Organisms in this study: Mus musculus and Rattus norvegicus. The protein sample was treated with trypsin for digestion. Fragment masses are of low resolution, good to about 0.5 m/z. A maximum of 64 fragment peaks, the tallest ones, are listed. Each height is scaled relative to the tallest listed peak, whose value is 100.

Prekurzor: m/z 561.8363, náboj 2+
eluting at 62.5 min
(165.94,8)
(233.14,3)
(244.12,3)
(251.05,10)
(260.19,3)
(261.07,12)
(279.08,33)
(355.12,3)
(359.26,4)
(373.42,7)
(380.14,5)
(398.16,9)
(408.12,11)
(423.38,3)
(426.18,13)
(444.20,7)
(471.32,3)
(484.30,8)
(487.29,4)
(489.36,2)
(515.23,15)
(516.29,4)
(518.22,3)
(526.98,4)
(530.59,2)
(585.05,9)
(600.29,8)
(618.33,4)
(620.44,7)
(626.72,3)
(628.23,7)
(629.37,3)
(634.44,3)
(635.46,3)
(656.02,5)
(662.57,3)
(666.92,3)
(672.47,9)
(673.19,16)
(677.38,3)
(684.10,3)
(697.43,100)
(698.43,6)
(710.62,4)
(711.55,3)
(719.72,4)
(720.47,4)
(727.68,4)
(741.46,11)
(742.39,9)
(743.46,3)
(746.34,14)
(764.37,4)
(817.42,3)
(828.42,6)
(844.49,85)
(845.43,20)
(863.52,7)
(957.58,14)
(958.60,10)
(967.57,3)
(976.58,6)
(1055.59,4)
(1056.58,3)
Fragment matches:
| m/z | ion |
|---|---|
| 260.19 | y2+ |
| 359.26 | y3+ |
| 487.29 | y4+ |
| 244.12 | y4++ |
| 600.29 | y5+ |
| 697.43 | y6+ |
| 844.49 | y7+ |
| 957.58 | y8+ |
| 165.94 | b1+ |
| 279.08 | b2+ |
| 426.18 | b3+ |
| 764.37 | b6+ |
| 863.52 | b7+ |
| 976.58 | b8+ |
| 261.07 | b2-H2O+ |
| 408.12 | b3-H2O+ |
| 618.33 | b5-H2O+ |
| 746.34 | b6-H2O+ |
| 251.05 | a2+ |
| 398.16 | a3+ |
| 698.43 | y6+ M+1 |
| 958.60 | y8+ M+1 |
Best candidate: [Formyl]-HLFPIQVIK
Conf.: highly likely
PTMs: formylation on the N-terminus | Calculated monoisotopic mass: 1121.6597 Da | Mass error: -1.5 ppm | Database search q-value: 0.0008 | Measured neutral mass: 1121.658 Da | Residues the ladder does not order: none